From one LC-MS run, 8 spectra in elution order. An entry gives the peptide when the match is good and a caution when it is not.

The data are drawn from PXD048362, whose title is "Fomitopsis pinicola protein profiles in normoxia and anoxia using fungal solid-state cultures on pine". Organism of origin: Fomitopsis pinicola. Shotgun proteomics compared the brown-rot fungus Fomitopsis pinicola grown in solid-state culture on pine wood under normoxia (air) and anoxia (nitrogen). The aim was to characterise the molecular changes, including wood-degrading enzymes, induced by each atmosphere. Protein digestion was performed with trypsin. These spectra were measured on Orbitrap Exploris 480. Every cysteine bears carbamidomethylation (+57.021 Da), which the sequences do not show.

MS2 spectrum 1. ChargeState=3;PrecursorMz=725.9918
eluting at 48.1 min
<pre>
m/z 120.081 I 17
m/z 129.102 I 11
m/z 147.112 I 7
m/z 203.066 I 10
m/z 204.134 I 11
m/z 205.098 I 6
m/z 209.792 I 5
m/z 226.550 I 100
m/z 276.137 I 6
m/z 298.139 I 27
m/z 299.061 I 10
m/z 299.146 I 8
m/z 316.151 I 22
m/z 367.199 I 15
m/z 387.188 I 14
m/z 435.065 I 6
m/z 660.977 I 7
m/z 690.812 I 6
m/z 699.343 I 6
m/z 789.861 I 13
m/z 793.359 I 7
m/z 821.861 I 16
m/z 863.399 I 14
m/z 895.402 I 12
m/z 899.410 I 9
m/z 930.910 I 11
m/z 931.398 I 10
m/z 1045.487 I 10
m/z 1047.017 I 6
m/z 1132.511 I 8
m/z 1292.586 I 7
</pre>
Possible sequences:
  DSIAFGAASDGDGDRNM[Oxidation]IYGK, 90%
Calculated monoisotopic mass: 2174.9539 Da
Bonds covered: 8 of 20
Stretches of unproven order: D1-S2, A7-I18
Peak assignments:
- immonium F, 120.08
- y(1)-H2O, 129.10
- y(1), 147.11
- b(2), 203.07
- y(2), 204.13
- int(FG), 205.10
- int(AFG), 276.14
- b(3)-H2O, 298.14
- b(3), 316.15
- y(3), 367.20
- b(4), 387.19
- y(16)-CH4SO++, 789.86
- y(15)++, 793.36
- y(16)++, 821.86
- y(17)-CH4SO++, 863.40
- y(17)++, 895.40
- y(18)++, 930.91
- y(12)-CH4SO, 1292.59

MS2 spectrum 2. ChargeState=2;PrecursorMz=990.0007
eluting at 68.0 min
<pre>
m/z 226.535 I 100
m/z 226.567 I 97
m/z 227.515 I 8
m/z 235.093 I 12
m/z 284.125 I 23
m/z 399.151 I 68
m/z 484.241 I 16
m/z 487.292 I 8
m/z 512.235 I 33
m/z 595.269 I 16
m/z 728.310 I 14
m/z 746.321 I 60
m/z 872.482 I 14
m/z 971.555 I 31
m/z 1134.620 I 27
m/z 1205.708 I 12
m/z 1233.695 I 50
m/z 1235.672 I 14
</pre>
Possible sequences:
  KGSITSVQAVYVPADDLTD, 90%
Calculated monoisotopic mass: 1977.9895 Da
Bonds covered: 6 of 18
Stretches of unproven order: K1-T5, S6-A9, P13-L17, T18-D19
Peak assignments:
- y(2), 235.09
- int(PAD), 284.13
- int(PADD), 399.15
- b(5), 487.29
- int(PADDL), 512.24
- y(7)-H2O, 728.31
- y(7), 746.32
- b(9), 872.48
- b(10), 971.56
- b(11), 1134.62
- b(12), 1233.70

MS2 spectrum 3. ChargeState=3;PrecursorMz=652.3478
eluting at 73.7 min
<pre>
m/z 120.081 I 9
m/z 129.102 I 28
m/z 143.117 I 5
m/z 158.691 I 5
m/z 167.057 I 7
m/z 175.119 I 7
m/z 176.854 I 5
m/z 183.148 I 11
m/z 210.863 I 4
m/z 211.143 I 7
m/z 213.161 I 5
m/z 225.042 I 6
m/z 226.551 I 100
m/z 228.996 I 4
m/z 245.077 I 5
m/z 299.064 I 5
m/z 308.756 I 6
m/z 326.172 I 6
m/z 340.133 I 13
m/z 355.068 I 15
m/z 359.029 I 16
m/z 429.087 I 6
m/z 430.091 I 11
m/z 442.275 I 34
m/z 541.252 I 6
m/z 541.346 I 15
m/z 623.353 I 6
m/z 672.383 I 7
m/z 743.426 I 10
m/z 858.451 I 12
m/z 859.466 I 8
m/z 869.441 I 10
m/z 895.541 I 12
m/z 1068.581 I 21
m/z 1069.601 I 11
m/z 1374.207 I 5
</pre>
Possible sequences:
  QPMMTGIKPIDAMVPIGR, 90%
Calculated monoisotopic mass: 1954.0202 Da
Bonds covered: 7 of 17
Stretches of unproven order: Q1-K8, P9-I10, P15-G17
Peak assignments:
- y(1), 175.12
- int(PID), 326.17
- b(3)-NH3, 340.13
- y(4), 442.28
- y(5), 541.35
- y(6), 672.38
- y(7), 743.43
- y(8), 858.45
- b(8)-H2O, 869.44
- y(10), 1068.58

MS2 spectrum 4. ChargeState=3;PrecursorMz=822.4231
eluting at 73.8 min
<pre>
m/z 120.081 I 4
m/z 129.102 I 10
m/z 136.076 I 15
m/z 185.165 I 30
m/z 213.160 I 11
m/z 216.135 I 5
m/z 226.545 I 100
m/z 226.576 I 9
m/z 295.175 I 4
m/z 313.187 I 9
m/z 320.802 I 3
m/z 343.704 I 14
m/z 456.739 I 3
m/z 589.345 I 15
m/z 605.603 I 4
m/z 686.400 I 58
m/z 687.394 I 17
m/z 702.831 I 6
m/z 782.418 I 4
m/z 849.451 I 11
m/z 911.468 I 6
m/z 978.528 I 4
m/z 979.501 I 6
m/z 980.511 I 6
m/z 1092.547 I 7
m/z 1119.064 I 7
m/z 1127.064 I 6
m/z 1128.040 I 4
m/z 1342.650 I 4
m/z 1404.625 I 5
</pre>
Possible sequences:
  LVPSKPLCVESYNEYPPLGRF, 90%
Calculated monoisotopic mass: 2464.2461 Da
Bonds covered: 6 of 20
Stretches of unproven order: L1-V2, P3-E10, S11-Y12, N13-E14, P17-F21
Peak assignments:
- immonium F, 120.08
- immonium Y, 136.08
- a(2), 185.17
- b(2), 213.16
- int(SK), 216.14
- y(5)++, 295.18
- int(PSK), 313.19
- y(6)++, 343.70
- y(5), 589.35
- y(6), 686.40
- y(7), 849.45
- y(9), 1092.55
- y(19)++, 1127.06
- y(11), 1342.65

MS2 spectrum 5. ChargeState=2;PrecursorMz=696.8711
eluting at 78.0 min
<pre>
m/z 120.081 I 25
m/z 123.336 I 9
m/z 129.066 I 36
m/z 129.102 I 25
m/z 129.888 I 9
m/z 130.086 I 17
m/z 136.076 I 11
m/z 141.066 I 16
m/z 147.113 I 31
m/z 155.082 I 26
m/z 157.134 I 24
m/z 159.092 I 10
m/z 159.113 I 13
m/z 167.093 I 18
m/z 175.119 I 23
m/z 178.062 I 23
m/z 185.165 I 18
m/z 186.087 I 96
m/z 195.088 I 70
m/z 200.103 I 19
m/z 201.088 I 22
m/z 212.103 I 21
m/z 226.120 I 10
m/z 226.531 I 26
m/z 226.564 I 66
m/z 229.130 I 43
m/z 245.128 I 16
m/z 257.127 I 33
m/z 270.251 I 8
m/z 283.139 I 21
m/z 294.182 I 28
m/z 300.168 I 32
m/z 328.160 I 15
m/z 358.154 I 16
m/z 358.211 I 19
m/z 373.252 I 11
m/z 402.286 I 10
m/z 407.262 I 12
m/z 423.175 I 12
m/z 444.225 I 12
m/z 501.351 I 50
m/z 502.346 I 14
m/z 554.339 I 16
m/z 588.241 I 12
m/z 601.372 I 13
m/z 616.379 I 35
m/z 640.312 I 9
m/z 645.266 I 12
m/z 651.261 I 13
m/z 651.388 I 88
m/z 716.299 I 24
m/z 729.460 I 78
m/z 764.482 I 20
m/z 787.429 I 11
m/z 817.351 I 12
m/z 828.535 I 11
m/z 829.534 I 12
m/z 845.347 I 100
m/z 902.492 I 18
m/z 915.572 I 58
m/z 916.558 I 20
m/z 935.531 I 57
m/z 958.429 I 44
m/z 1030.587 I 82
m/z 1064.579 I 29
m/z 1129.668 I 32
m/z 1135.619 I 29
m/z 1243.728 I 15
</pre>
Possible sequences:
  GAGAAEGNLPFLFK picked at isotope +1, 99%
Calculated monoisotopic mass: 1390.7245 Da
Bonds covered: 11 of 13
Stretches of unproven order: G1-A2, G7-N8
Peak assignments:
- immonium F, 120.08
- b(2), 129.07
- y(1)-H2O, 129.10
- y(1)-NH3, 130.09
- y(1), 147.11
- b(3), 186.09
- int(AGA), 200.10
- a(4), 229.13
- b(4), 257.13
- y(2), 294.18
- a(5), 300.17
- b(5), 328.16
- int(LPF), 358.21
- y(3), 407.26
- y(4), 554.34
- y(5), 651.39
- y(6), 764.48
- y(8), 935.53
- y(9), 1064.58
- y(10), 1135.62

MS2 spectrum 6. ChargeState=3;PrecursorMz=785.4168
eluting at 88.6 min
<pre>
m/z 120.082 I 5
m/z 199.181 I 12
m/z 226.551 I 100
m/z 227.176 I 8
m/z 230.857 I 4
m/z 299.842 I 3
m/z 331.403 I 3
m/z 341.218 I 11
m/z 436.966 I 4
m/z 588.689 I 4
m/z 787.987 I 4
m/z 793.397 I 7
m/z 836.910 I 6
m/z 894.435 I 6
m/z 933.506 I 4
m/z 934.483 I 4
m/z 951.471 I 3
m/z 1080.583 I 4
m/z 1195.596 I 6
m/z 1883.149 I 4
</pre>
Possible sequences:
  LINLIDSPGHVDFSSEVTAALR, 90%
Calculated monoisotopic mass: 2353.2278 Da
Bonds covered: 8 of 21
Stretches of unproven order: P8-V11, S14-R22
Peak assignments:
- immonium F, 120.08
- a(2), 199.18
- b(2), 227.18
- b(3), 341.22
- y(15)++, 793.40
- y(16)++, 836.91
- y(17)++, 894.44
- y(9), 933.51
- y(10), 1080.58
- y(11), 1195.60

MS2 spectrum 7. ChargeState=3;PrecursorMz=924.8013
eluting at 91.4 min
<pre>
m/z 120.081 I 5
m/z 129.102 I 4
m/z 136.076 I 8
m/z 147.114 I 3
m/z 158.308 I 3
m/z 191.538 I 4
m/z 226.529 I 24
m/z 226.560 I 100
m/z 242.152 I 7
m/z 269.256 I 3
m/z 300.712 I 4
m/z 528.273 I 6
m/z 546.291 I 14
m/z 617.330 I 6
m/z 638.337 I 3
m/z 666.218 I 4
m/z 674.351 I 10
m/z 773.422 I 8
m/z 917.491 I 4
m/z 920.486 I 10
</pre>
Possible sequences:
  IQTQVFQALYTTDENVFVGAPTGSGK picked at isotope +1, 90%
Calculated monoisotopic mass: 2770.3814 Da
Bonds covered: 7 of 25
Stretches of unproven order: I1-Q2, T3-V16, P21-G25
Peak assignments:
- immonium F, 120.08
- y(1)-H2O, 129.10
- immonium Y, 136.08
- y(1), 147.11
- b(2), 242.15
- y(6), 546.29
- y(7), 617.33
- y(8), 674.35
- y(9), 773.42
- y(10), 920.49

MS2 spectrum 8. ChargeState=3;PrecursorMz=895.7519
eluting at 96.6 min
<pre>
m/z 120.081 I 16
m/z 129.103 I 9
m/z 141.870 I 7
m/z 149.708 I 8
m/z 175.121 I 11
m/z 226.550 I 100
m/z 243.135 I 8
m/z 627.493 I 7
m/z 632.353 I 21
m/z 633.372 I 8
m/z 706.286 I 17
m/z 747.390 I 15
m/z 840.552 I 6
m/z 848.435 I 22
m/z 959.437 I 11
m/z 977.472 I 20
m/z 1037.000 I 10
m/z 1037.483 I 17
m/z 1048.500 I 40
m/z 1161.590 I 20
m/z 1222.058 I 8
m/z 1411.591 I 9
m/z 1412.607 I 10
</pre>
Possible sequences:
  IENQQGVDNFDEILAETDGVMVAR + a sodium ion in place of a proton (+21.982 Da) (site open), 40%
Peak assignments:
- immonium F, 120.08
- y(1), 175.12
- b(2), 243.14
- y(6), 632.35
- y(7), 747.39
- y(8), 848.44
- y(9), 977.47
- y(19)++, 1037.00
- y(10), 1048.50
- y(11), 1161.59
- y(22)++, 1222.06
- b(12), 1411.59